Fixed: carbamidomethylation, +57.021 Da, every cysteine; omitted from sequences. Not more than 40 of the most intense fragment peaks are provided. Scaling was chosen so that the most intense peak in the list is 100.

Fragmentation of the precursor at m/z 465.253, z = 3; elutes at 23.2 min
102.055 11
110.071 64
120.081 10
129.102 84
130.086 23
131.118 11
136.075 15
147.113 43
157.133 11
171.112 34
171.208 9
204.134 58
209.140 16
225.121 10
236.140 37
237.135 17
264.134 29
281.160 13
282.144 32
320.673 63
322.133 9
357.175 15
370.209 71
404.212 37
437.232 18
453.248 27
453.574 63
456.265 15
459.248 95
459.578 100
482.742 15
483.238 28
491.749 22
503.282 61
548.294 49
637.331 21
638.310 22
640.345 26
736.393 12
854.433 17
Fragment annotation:
147.113 → y1 +K
204.134 → y2 +G
404.212 → y4 +AE
503.282 → y5 +V
640.345 → y6 +H
320.673 → y6(2+)
370.209 → y7(2+) +V
854.433 → y8 +D
491.749 → y9(2+) +Q
548.294 → y10(2+) +L
129.102 → y1-18
130.086 → y1-17
482.742 → y9-18(2+)
483.238 → y9-17(2+)
281.160 → b2-18
282.144 → b2-17
637.331 → b5-18
638.310 → b5-17
736.393 → b6-18
437.232 → b7-18(2+)
459.248 → p-18(3+)
459.578 → p-17(3+)
171.112 → VA internal
209.140 → VH-28 internal
237.135 → VH internal
357.175 → LQD internal
102.055 → E immonium
110.071 → H immonium
Candidates, best first:
1. (+42.01)-QKLQDVHVAEGK, secure
PTMs: acetylation on the N-terminus
Chemical formula: C60H100N18O20
Calculated monoisotopic mass: 1392.7361 Da
Backbone bonds with an ion: 9 of 11
Protein match: Myosin light chain kinase, smooth muscle (MYLK, Q15746)
Precursor neutral mass: 1392.737 Da
Order not fixed by the main ion series: Q1-K2, A9-E10

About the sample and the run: Species: Homo sapiens. The digest was prepared with trypsin. Fragmented by HCD.